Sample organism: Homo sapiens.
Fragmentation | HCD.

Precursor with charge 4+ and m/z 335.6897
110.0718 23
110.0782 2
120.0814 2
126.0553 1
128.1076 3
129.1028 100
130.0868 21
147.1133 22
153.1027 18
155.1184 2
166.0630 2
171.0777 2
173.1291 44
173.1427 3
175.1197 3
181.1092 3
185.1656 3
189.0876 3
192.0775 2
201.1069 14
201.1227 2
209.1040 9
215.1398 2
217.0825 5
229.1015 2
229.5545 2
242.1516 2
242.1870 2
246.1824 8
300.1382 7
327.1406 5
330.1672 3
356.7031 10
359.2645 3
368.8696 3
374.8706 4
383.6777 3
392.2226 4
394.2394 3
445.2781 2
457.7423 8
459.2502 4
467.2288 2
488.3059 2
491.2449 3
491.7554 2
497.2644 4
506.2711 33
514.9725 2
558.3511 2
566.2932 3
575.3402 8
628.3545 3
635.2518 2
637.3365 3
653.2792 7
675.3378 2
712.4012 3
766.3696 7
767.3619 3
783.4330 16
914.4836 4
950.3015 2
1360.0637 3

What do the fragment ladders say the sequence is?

For precursor m/z 335.6897 and charge 4+: neutral mass 1338.730 Da.

In the y series, reading runs from the C-terminus and begins at water plus a proton (19.018):
y1 147.1133: +128.0955 = K
y2 246.1824: +99.0691 = V
y3 359.2645: +113.0821 = L/I
y4 488.3059: +129.0414 = E
y5 575.3402: +87.0343 = S
y6 712.4012: +137.0610 = H
y7 783.4330: +71.0318 = A
y8 914.4836: +131.0506 = M
Spacing between the final y ion and MH+: 425.25 = an unread stretch

b series | from N-terminus | start H+ (1.007):
b2 201.1227: +200.1154 = a gap that could be L/I + S, or T + V
b ion 628.3545: +427.2318 = an unread stretch

b 201.1227 plus y 914.4836 differs from the neutral mass plus two protons by 225.14 = a gap that could be K + P

Sequence with mass gaps: (200.1154 Da)(225.14 Da)MAHSELVK. Read L as L or I.

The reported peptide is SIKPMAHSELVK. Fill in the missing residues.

200.1154 Da is SI, whose residues add up to 200.116.
225.14 Da is KP, whose residues add up to 225.148.
Its calculated mass is 1338.733 Da, and the precursor gives 1338.730.

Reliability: confident
Peak assignments: 110.07 is Imm-H, 129.10 is y1-H2O, 130.09 is y1-NH3, 147.11 is y1, 173.13 is a2, 181.11 is internal AH-CO, 189.09 is internal SE-CO, 201.11 is internal PM-CO, 201.12 is b2, 209.10 is internal AH, 217.08 is internal SE, 229.10 is internal PM, 242.19 is internal IK, 246.18 is y2, 300.14 is internal PMA, 330.17 is internal SEL, 356.70 is y6++, 359.26 is y3, 392.22 is y7++, 457.74 is y8++, 467.23 is internal HSEL, 488.31 is y4, 491.24 is b9++, 497.26 is y9-H2O++, 506.27 is y9++, 575.34 is y5, 628.35 is b6, 712.40 is y6, 783.43 is y7, 914.48 is y8